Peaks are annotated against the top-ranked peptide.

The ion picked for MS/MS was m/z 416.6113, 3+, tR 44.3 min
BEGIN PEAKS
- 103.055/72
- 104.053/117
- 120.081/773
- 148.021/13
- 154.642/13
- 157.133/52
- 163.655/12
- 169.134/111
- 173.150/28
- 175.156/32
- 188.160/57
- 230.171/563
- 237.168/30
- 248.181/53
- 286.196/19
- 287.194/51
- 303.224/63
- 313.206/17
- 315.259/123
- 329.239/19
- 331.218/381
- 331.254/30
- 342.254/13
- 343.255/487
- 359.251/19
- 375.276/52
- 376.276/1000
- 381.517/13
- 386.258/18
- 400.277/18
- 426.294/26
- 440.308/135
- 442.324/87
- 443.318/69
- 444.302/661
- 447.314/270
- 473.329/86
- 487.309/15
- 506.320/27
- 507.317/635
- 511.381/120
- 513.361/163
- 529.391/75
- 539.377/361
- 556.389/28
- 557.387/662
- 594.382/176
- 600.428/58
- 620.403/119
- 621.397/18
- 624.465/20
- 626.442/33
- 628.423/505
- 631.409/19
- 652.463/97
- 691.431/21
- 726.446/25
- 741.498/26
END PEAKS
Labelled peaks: imm(M) at 104.053 | cleaved tag at 230.171 | a1 at 303.224 | b1 at 331.218 | y1-NH3 at 359.251 | y1 at 376.276 | b2-H2O at 426.294 | b2 at 444.302 | y2 at 507.317 | a3 at 529.391 | b3-H2O at 539.377 | b3 at 557.387 | a4 at 600.428 | y3 at 620.403 | b4 at 628.423
Candidate peptides:
1. (+229.16)-TILALMK(+229.16): 99%
Modified residues: a TMT 6/10/11-plex tag on the N-terminus and a TMT 6/10/11-plex tag on K7
Formula: C52[13C]8H108N10[15N]2O13S
Precursor mass error: +2.6 ppm
Cleavages seen: 6 of 6
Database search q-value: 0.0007
Protein match: Annexin A11 (ANXA11, P50995)
Order taken from the database: none

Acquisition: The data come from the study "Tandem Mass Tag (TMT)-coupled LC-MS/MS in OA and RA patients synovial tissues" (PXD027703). Sample species: Homo sapiens. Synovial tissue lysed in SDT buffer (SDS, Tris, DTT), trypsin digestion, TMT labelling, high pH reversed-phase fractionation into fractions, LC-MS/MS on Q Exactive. Digestion of the proteins employed trypsin. Instrument = Q Exactive; fragmentation = HCD.